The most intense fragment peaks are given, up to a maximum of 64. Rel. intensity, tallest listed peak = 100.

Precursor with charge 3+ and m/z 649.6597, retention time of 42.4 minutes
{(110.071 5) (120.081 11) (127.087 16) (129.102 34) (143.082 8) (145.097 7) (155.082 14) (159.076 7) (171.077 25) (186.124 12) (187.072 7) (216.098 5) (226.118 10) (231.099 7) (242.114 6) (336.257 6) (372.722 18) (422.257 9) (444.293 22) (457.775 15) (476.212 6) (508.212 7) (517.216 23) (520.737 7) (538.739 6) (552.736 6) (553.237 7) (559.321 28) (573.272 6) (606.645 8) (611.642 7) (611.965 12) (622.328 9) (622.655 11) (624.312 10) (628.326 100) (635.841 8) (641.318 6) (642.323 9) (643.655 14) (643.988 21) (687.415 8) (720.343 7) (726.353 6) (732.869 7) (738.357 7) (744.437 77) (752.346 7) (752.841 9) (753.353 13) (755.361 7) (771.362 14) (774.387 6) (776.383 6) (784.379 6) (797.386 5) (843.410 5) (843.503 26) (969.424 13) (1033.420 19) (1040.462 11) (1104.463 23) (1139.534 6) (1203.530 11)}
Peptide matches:
1. EGAREVEM(ox)DAVGKDGRVI (99%)
Elemental formula: C79H135N25O30S
Theoretical neutral mass: 1945.9527 Da
Share of listed intensity explained: 65%
Cleavages seen: 10 of 17
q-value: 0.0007
Source protein: Carbamoyl-phosphate synthase [ammonia], mitochondrial (CPS1, P31327)
Location: 1171-1188
Taxon: Homo sapiens
Measured neutral mass: 1945.957 Da
Order not fixed by the main ion series: A3-V6, M8-D9, G15-I18
Assignments: 159.076 (a2), 186.124 (GK internal), 187.072 (b2), 372.722 (y7^2), 422.257 (y8^2), 444.293 (y4), 457.775 (y9^2), 508.212 (b9-H2O^2), 517.216 (b9^2), 552.736 (b10^2), 553.237 (b10^2 M+1), 559.321 (y5), 606.645 (y17^3), 624.312 (b6-H2O), 628.326 (precursor-CH4SO^3), 642.323 (b6), 643.655 (precursor-H2O^3), 643.988 (precursor-NH3^3), 687.415 (y6), 744.437 (y7), 752.346 (b14^2), 752.841 (b14^2 M+1), 753.353 (b7-H2O), 771.362 (b7), 843.503 (y8), 969.424 (b9-CH4SO), 1033.420 (b9), 1040.462 (b10-CH4SO), 1104.463 (b10), 1139.534 (b11-CH4SO), 1203.530 (b11)

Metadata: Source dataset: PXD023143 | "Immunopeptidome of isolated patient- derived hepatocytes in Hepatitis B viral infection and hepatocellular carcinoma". Derived from Homo sapiens. Experimental condition: extract: HLA-I bound peptides (immunoprecipitation). The spectra come from peptides that were not subjected to protease digestion. Peptides were fragmented with HCD and the spectra were recorded on Orbitrap Fusion Lumos.